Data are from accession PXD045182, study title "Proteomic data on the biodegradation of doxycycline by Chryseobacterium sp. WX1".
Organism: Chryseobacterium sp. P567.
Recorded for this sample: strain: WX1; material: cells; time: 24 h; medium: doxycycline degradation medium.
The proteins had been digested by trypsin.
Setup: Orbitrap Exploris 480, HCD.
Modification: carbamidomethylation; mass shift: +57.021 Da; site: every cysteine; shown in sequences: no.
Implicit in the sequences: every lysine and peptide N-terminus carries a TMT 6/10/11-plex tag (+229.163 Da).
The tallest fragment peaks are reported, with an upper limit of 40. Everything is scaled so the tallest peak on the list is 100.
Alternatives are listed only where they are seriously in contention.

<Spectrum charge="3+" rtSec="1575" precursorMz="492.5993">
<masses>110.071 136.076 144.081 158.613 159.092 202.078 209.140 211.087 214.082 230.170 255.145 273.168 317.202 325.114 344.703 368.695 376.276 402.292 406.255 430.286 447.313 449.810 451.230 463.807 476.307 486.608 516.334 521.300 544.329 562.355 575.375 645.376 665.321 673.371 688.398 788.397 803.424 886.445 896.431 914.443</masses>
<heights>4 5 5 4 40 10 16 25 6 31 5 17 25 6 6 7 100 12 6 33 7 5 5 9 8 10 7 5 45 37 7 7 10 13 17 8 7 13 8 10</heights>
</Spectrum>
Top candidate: SLNEDGS[-18.0106]WK
Probability correct: 90%
Mods: dehydration on S7
Monoisotopic mass: 1474.7822 Da
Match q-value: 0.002
Residues whose order the peaks leave open: G6-S7
Peak assignments: 376.276 = y1 +K, 562.355 = y2 +W, 688.398 = y4 +GS[-18.0106], 344.703 = y4 2+, 803.424 = y5 +D, 317.202 = b1 +S, 430.286 = b2 +L, 544.329 = b3 +N, 673.371 = b4 +E, 788.397 = b5 +D, 914.443 = b7 +GS[-18.0106], 273.168 = y2-NH3 2+, 896.431 = b7-H2O, 402.292 = a2, 516.334 = a3, 645.376 = a4, 886.445 = a7, 159.092 = Imm-W, 230.170 = whole tag